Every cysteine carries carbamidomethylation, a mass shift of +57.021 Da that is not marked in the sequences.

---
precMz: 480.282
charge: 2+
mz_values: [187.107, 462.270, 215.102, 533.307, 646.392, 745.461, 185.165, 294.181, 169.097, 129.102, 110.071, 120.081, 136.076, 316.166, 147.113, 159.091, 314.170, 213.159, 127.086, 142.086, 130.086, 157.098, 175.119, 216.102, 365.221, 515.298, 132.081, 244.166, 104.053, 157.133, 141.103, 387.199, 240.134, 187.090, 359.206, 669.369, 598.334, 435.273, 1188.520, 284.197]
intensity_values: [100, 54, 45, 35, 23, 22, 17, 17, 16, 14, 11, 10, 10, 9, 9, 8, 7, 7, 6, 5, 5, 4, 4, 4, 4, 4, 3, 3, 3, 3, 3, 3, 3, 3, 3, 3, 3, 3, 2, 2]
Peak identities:
- 147.113: y1 +K
- 294.181: y2 +F
- 365.221: y3 +A
- 462.270: y4 +P
- 533.307: y5 +A
- 646.392: y6 +I
- 745.461: y7 +V
- 215.102: b2 +DV
- 314.170: b3 +V
- 129.102: y1-18
- 130.086: y1-17
- 187.107: a2
- 141.103: internal AP-28
- 169.097: internal AP
- 185.165: internal VI-28
- 213.159: internal VI
- 240.134: internal APA
- 284.197: internal VIA
- 316.166: internal PAF
- 387.199: internal APAF
- 120.081: immonium F
Likeliest peptide: DVVIAPAFK, confident
Formula: C46H74N10O12
Share of listed intensity explained: 83%
Bond coverage: 7 of 8
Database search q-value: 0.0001
Order not shown by the fragments: D1-V2

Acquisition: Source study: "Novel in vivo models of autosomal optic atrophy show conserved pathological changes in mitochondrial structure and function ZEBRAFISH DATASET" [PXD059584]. The biological material was derived from Danio rerio. Sample details: material: larval heads. Proteins were cut into peptides with trypsin. Source instrument: Q Exactive. Fragment peaks have been charge-reduced to 1+ wherever their charge could be determined.